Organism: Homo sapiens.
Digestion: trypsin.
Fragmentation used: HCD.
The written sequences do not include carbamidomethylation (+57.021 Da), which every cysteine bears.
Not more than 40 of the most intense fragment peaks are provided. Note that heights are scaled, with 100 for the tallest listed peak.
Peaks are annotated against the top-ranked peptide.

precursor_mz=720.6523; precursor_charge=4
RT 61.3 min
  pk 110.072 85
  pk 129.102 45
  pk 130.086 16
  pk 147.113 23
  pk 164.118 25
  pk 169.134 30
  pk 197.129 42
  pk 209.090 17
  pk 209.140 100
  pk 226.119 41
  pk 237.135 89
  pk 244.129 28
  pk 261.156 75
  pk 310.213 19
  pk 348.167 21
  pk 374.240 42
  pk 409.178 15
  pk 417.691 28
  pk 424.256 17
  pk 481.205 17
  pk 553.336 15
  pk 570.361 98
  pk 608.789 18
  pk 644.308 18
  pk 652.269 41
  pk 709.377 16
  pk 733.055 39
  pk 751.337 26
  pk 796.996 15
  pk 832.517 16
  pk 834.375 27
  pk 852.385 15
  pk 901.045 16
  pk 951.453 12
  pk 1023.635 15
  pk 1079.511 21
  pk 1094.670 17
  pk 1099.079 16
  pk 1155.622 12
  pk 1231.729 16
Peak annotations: y1 +K (147.113); y2 +N (261.156); y3 +I (374.240); y5 +PV (570.361); y15^2+ (796.996); y16^2+ +A (832.517); y17^2+ +H (901.045); b2 +HV (237.135); b4 +ED (481.205); b6 +GN (652.269); b7 +V (751.337); b8 +T (852.385); b9 +V (951.453); b10 +Q (1079.511); b11^2+ +H (608.789); b12^2+ +A (644.308); b20^3+ (709.377); b21^2+ +A (1099.079); b21^3+ (733.055); b22^2+ +I (1155.622); y1-H2O (129.102); y1-NH3 (130.086); y2-NH3 (244.129); y5-NH3 (553.336); b3-H2O (348.167); b8-H2O (834.375); b8-H2O^2+ (417.691); a2 (209.140); PV-CO internal (169.134); PV internal (197.129); IPV internal (310.213); PVIN internal (424.256); H immonium (110.072)
Rank 1: HVEDGNVTVQHAALSALRNLAIPVINK
How sure: 99%
Not ruled out: none close
Elemental formula: C126H211N39O38
Intensity explained: 88%
Bonds covered: 15 of 26
Species: Homo sapiens
Order taken from the database: H1-V2, E3-D4, G5-N6, A13-L20, P23-V24